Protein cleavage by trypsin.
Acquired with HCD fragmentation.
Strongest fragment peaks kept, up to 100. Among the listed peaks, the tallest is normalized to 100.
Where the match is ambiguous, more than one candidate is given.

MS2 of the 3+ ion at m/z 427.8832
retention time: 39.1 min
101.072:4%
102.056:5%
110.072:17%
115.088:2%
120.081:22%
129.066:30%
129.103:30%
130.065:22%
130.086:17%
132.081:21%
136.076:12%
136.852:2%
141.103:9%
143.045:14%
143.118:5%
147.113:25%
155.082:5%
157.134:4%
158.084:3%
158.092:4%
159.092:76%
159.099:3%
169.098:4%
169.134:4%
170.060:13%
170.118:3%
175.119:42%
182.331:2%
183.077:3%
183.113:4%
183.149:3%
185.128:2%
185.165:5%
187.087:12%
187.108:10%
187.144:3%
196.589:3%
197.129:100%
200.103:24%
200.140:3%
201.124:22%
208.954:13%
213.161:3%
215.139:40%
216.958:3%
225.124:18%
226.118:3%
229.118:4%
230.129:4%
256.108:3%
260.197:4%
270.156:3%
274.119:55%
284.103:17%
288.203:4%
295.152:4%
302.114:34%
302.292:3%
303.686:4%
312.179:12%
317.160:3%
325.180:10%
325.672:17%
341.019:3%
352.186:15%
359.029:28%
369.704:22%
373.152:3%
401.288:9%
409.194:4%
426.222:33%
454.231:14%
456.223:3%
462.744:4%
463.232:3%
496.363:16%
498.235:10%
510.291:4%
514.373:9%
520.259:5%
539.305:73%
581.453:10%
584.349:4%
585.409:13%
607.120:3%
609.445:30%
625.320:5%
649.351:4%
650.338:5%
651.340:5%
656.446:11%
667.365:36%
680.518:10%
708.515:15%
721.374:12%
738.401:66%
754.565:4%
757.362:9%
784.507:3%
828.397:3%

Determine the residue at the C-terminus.
R = arginine.

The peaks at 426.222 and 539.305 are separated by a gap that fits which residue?
Observed difference: 113.083. Matching residue: leucine or isoleucine (L/I). Residue mass: 113.084.

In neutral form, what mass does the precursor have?
The neutral mass is 1280.628 Da, from (m/z − 1.00728) × 3.

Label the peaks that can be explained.
immonium Q 101.072, a(1) 102.056, immonium H 110.072, y(1)-17 158.092, immonium W 159.092, y(1) 175.119, a(2) 215.139, b(2)-18 225.124, y(4)^2 270.156, y(2)-17 295.152, y(2) 312.179, y(5)-17^2 325.672, y(6)^2 369.704, internal-DWA 373.152, y(3)-17 409.194, y(3) 426.222, y(7)-17^2 454.231, y(7)^2 462.744, y(8)^2 520.259, y(4) 539.305, y(5)-17 650.338, y(5) 667.365, y(6)-17 721.374, y(6) 738.401

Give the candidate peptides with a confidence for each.
1) EIDWAQLNHR, 99%

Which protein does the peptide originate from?
Protein kinase C eta type (PRKCH, P24723, Homo sapiens), residues 616 to 625.